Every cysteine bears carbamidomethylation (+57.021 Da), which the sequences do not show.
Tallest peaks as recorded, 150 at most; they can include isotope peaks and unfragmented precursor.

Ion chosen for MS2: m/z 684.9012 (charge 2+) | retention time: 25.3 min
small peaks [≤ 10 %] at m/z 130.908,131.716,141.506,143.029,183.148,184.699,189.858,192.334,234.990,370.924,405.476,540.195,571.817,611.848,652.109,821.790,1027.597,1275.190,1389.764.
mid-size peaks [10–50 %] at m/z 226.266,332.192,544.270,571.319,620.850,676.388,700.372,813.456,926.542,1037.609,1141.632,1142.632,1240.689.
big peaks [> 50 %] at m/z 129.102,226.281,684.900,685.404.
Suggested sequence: KVNTLIRPDGQK
Conf.: secure, 99%
Other candidates: -
Molecular formula: C59H105N19O18
Theoretical neutral mass: 1367.7885 Da
Explained intensity: 68%
Source protein: Large ribosomal subunit protein uL23c (CHLRE_06g282500v5, A8J239)
Position in protein: 114-125
Measured neutral mass: 1367.788 Da
Annotation: 129.102 y1-H2O, 332.192 y3, 544.270 y5, 571.319 y10^2+, 571.817 y10^2+ iso1, 611.848 b11^2+, 620.850 y11^2+, 676.388 parent-NH3^2+, 684.900 parent^2+, 685.404 parent^2+ iso1, 700.372 y6, 813.456 y7, 926.542 y8, 1027.597 y9, 1037.609 b9, 1141.632 y10, 1142.632 y10 iso1, 1240.689 y11

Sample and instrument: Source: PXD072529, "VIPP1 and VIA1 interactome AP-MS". Species listed for the study: Synechocystis sp. PCC 6803 and Chlamydomonas reinhardtii. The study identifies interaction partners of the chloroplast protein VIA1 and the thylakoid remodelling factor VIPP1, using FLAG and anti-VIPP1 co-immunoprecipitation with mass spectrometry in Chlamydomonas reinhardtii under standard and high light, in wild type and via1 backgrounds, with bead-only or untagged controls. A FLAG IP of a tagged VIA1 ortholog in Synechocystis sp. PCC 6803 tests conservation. Experimental condition: extract: co-immunoprecipitation eluate, in-gel trypsin digest. Peptides were produced with trypsin as the protease. MS2 fragmentation method: HCD.